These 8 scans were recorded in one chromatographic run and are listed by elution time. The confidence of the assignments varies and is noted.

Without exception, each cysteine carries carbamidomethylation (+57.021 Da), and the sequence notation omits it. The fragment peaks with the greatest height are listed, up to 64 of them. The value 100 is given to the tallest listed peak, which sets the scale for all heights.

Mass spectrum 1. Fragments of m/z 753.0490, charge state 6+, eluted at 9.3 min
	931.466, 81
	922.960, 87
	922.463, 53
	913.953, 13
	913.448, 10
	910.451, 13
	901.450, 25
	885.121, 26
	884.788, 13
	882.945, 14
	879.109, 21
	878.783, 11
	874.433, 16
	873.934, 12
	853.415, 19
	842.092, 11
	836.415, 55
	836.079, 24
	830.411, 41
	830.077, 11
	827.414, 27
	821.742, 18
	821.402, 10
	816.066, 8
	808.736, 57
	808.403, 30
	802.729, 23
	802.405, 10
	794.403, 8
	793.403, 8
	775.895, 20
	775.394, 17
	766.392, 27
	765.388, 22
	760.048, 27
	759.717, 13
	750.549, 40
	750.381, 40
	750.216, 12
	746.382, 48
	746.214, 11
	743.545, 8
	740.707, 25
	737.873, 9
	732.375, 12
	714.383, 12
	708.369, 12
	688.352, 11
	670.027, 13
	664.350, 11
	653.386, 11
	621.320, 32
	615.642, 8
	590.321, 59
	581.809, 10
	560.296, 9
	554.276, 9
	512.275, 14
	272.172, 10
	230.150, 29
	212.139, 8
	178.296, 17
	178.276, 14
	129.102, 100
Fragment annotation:
* 212.139 = internal TK-H2O
* 230.150 = internal TK
* 272.172 = y2
* 581.809 = y10-NH3++
* 590.321 = y10++
* 621.320 = y17+++
* 653.386 = y5
* 670.027 = b16+++
* 737.873 = y13-H2O++
* 740.707 = y20+++
* 746.382 = b19+++
* 750.216 = precursor-NH3^6
* 750.381 = precursor-NH3^6 13C
* 750.549 = precursor-NH3^6 13C2
* 759.717 = y21+++
* 760.048 = y21+++ 13C
* 765.388 = b20+++
* 766.392 = y14-H2O++
* 775.394 = y14++
* 775.895 = y14++ 13C
* 808.403 = b21+++
* 808.736 = b21+++ 13C
* 830.411 = y15-H2O++
* 836.079 = y24+++
* 836.415 = y24+++ 13C
* 842.092 = b22+++
* 873.934 = y16-H2O++
* 874.433 = y16-NH3++
* 882.945 = y16++
* 884.788 = b23+++
* 885.121 = b23+++ 13C
* 922.463 = y17-H2O++
* 922.960 = y17-NH3++
* 931.466 = y17++
Candidate: YRRPFRPRPPQQPTTEGGDGETKPSQGPTDGSRPEPQRPR
Confidence: fairly confident
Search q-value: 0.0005 | Neutral mass: 4512.250 Da

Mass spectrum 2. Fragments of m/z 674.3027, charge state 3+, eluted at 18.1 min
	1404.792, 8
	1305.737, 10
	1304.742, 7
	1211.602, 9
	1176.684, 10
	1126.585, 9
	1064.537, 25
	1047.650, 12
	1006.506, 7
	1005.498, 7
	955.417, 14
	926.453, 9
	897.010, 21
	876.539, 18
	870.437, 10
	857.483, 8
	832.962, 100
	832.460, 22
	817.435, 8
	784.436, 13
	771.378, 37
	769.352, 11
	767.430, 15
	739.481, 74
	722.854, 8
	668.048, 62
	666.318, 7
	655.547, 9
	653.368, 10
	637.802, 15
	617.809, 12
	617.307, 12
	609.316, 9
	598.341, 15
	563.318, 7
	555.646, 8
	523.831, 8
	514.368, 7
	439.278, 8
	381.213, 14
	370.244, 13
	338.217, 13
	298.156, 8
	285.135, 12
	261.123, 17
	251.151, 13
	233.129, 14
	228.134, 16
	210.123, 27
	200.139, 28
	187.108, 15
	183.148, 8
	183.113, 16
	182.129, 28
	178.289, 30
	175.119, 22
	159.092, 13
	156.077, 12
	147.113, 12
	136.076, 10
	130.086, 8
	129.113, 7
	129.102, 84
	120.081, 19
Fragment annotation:
* 120.081 = imm F
* 129.102 = y1-H2O
* 130.086 = y1-NH3
* 147.113 = y1
* 159.092 = imm W
* 298.156 = b2-NH3
* 381.213 = y3
* 609.316 = y5
* 769.352 = y6
* 955.417 = y8
Candidate: WKTSFEEGTGECEVFSK
Confidence: fairly confident
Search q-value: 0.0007 | Neutral mass: 2019.886 Da

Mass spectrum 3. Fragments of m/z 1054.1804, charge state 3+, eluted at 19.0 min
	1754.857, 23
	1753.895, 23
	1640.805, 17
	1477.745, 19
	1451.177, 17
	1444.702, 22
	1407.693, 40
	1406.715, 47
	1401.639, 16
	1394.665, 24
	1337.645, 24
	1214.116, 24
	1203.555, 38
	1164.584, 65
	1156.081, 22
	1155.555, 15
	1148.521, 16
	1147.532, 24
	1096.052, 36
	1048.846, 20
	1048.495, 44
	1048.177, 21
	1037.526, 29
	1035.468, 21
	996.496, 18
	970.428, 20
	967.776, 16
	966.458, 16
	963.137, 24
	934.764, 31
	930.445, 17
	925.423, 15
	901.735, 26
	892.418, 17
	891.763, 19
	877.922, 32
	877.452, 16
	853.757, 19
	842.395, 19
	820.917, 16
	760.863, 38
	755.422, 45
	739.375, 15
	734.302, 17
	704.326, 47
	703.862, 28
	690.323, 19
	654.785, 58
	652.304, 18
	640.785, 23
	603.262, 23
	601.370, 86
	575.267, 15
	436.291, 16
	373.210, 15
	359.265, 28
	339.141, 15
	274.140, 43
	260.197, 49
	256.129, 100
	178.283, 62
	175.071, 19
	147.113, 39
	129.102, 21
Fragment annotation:
* 129.102 = y1-H2O
* 147.113 = y1
* 175.071 = b2
* 256.129 = b3-H2O
* 260.197 = y2
* 274.140 = b3
* 339.141 = internal HSN
* 359.265 = y3
* 373.210 = b4
* 575.267 = a6
* 603.262 = b6
* 652.304 = internal PGERPD
* 654.785 = b12++
* 703.862 = y12++
* 704.326 = b13++
* 734.302 = b7
* 739.375 = y13++
* 755.422 = y6
* 760.863 = b14++
* 820.917 = y14++
* 842.395 = b15++
* 877.452 = y15++
* 877.922 = b16++
* 963.137 = y25+++
* 970.428 = b9
* 1048.177 = precursor-H2O+++
* 1048.495 = precursor-NH3+++
* 1096.052 = y19++
* 1156.081 = y20-NH3++
* 1164.584 = y20++
* 1203.555 = b22++
* 1214.116 = y21++
* 1394.665 = y24++
* 1401.639 = b25++
* 1406.715 = y12
* 1451.177 = b26++
* 1477.745 = y13
* 1640.805 = y14
* 1753.895 = y15
Candidate: SSVVDDMVHSNHVLYAPGERPDHCVVIK
Confidence: confident
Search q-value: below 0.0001 | Neutral mass: 3159.519 Da

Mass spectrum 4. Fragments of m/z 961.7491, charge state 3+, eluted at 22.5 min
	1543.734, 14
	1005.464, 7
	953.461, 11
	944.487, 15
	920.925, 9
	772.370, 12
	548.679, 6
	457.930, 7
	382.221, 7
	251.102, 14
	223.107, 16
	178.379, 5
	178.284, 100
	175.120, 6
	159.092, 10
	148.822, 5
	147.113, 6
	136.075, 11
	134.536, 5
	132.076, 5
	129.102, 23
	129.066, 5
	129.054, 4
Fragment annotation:
* 129.102 = y1-H2O
* 136.075 = imm Y
* 147.113 = y1
* 223.107 = a2
* 251.102 = b2
* 772.370 = y13++
* 1543.734 = y13
Candidate: SYASSSTDEDPAEPEDLEHFEETVAK
Confidence: tentative
Neutral mass: 2882.225 Da

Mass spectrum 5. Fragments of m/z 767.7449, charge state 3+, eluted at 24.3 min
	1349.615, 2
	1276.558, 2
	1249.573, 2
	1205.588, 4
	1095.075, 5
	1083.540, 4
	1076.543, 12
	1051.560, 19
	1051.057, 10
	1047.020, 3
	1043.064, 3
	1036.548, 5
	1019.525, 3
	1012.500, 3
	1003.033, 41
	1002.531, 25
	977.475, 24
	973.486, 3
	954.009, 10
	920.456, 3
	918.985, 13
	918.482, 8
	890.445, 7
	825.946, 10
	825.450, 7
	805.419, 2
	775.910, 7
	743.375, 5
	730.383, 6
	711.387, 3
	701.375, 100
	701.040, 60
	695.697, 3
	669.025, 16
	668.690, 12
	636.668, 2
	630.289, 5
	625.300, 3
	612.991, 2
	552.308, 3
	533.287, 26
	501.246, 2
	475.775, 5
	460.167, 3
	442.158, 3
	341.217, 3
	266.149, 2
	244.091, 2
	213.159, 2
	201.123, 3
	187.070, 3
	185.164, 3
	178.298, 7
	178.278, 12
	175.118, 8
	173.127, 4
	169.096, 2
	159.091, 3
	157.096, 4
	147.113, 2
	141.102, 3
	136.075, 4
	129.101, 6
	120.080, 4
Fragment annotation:
* 136.075 = imm Y
* 159.091 = imm W
* 173.127 = a2
* 175.118 = y1
* 201.123 = b2
* 266.149 = internal PPA
* 475.775 = y7++
* 533.287 = y8++
* 552.308 = y4
* 668.690 = y16+++
* 669.025 = y16+++ 13C
* 701.040 = y17+++
* 701.375 = y17+++ 13C
* 711.387 = y11++
* 775.910 = y12++
* 825.450 = y13++
* 825.946 = y13++ 13C
* 918.482 = y14++
* 918.985 = y14++ 13C
* 954.009 = y15++
* 1002.531 = y16++
* 1003.033 = y16++ 13C
* 1051.057 = y17++
* 1051.560 = y17++ 13C
Candidate: ISPPAWVELKDDRIETYIR
Confidence: confident
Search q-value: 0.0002 | Neutral mass: 2300.213 Da
Looks chimeric with: ADGSEVSFLEYYR (2+), giving b2 187.070, b3 244.091, b5 460.167, y3 501.246, y4 630.289, y5 743.375, y6 890.445, y7 977.475, y8 1076.543, y9 1205.588

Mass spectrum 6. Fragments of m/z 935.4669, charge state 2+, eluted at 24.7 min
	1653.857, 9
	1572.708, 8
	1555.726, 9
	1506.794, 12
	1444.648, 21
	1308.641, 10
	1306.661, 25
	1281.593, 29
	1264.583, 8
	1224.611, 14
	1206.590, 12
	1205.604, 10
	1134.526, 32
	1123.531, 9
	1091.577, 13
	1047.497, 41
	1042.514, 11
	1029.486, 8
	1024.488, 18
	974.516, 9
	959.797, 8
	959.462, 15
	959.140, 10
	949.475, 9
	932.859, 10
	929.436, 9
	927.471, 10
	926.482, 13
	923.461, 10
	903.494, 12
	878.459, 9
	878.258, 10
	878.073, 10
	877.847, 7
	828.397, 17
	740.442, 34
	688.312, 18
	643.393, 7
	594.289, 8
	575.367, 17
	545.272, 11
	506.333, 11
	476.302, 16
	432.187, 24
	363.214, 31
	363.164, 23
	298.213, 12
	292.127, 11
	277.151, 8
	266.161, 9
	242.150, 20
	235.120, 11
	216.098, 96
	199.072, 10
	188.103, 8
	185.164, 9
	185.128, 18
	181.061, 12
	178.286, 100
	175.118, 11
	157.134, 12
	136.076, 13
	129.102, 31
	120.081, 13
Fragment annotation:
* 120.081 = imm F
* 129.102 = y1-H2O
* 136.076 = imm Y
* 157.134 = a2
* 185.128 = b2
* 266.161 = y2-H2O
* 298.213 = b3
* 688.312 = y6
* 1029.486 = y9-H2O
* 1047.497 = y9
* 1134.526 = y10
* 1264.583 = y11-NH3
* 1281.593 = y11
* 1444.648 = y12
* 1572.708 = y13
Candidate: ALIQYFSPYVSADMHK
Confidence: fairly confident
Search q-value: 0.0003 | Neutral mass: 1868.919 Da

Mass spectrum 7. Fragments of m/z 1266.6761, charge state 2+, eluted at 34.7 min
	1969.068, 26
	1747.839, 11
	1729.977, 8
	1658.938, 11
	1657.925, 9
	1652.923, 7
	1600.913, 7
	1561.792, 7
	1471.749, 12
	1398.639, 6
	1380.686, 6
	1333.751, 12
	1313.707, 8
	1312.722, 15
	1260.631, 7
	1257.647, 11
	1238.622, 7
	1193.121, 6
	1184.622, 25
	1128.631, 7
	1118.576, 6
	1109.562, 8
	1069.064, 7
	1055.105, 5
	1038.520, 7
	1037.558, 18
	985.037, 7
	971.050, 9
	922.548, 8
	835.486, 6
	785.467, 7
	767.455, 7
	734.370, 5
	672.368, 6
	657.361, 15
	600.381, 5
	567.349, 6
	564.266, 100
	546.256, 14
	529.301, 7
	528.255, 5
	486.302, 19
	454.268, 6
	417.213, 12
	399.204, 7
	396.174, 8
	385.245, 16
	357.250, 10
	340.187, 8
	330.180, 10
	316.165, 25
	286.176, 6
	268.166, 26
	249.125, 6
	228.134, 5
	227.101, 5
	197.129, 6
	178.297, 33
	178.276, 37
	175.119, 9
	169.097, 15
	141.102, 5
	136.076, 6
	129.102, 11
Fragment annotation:
* 141.102 = internal PA-CO
* 169.097 = internal PA
* 227.101 = internal PE
* 268.166 = b3-H2O
* 286.176 = b3
* 316.165 = internal PAF
* 340.187 = internal PEL
* 357.250 = a4
* 385.245 = b4
* 396.174 = y3
* 417.213 = internal PAFT
* 528.255 = internal HDFK
* 546.256 = y5-H2O
* 564.266 = y5
* 567.349 = b6-H2O
* 657.361 = internal PELFGL
* 734.370 = y7
* 767.455 = b8-H2O
* 785.467 = b8
* 922.548 = b9
* 985.037 = b18++
* 1037.558 = b10
* 1184.622 = b11
* 1257.647 = precursor-H2O++
* 1312.722 = b12
* 1747.839 = y15
* 1969.068 = b18
Candidate: ATLVLSSLHDFKPELFGLPAFTE
Confidence: fairly confident
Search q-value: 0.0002 | Neutral mass: 2531.338 Da

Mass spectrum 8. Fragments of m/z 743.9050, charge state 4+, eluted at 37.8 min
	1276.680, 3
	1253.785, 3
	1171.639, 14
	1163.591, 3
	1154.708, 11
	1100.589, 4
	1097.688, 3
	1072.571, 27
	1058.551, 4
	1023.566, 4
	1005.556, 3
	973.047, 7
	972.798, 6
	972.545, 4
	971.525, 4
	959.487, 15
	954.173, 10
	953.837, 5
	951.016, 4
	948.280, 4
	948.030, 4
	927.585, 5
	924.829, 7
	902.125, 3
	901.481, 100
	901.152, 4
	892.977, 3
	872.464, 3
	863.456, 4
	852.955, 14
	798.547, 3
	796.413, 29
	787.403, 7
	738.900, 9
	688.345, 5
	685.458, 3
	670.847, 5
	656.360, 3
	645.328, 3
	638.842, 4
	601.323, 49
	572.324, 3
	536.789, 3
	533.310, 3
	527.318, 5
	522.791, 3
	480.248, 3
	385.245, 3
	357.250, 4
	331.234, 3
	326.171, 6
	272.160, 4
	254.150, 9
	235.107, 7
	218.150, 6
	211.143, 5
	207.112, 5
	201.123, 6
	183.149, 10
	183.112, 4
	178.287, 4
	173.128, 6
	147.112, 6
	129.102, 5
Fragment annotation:
* 129.102 = y1-H2O
* 147.112 = y1
* 173.128 = a2
* 183.112 = b2-H2O
* 183.149 = internal PL-CO
* 201.123 = b2
* 211.143 = internal PL
* 218.150 = y2
* 254.150 = b3-H2O
* 272.160 = b3
* 326.171 = internal PLD
* 331.234 = y3
* 357.250 = a4
* 385.245 = b4
* 480.248 = b9++
* 533.310 = y5
* 536.789 = b10++
* 601.323 = y16+++
* 638.842 = y11++
* 645.328 = b6
* 738.900 = y13++
* 796.413 = y14++
* 852.955 = y15++
* 863.456 = y23+++
* 901.152 = y24+++
* 901.481 = y16++
* 924.829 = y25+++
* 951.016 = y17++
* 953.837 = y26+++
* 954.173 = y26+++ 13C
* 959.487 = b9
* 1072.571 = b10
* 1100.589 = y20++
* 1163.591 = y10
* 1171.639 = b11
* 1276.680 = y11
Candidate: LSAIMEKGELVPLDTVLDMLRDAMLAK
Confidence: confident
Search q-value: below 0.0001 | Neutral mass: 2971.591 Da

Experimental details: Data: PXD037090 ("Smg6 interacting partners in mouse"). The sample was taken from Mus musculus. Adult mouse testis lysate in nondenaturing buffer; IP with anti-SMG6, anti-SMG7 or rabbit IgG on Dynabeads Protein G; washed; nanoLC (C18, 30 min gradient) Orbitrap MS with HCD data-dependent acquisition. Recorded for this sample: material: chromatoid body from testis; genotype: control (Smg6 floxed, Ngn3-Cre negative); extract: DDX4 immunoprecipitation (chromatoid body isolation). Proteins were proteolysed with trypsin. Acquisition: HCD on LTQ Orbitrap Elite.